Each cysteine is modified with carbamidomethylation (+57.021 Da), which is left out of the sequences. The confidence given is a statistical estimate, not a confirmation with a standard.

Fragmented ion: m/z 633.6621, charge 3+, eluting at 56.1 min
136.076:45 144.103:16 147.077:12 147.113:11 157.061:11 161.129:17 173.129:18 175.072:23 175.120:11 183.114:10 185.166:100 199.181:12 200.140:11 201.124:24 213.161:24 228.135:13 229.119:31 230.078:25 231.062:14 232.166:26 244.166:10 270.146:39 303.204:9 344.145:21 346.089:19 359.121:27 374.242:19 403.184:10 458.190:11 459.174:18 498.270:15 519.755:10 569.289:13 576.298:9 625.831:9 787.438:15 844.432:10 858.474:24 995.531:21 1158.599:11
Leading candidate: none found
Observed mass: 1897.964 Da

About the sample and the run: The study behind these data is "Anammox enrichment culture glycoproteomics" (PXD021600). The study covers Candidatus Kuenenia stuttgartensis and Candidatus Brocadia sapporoensis. The sample: material: enrichment culture biomass. Proteolysis: trypsin. Precursors were fragmented using HCD; instrument: Q Exactive.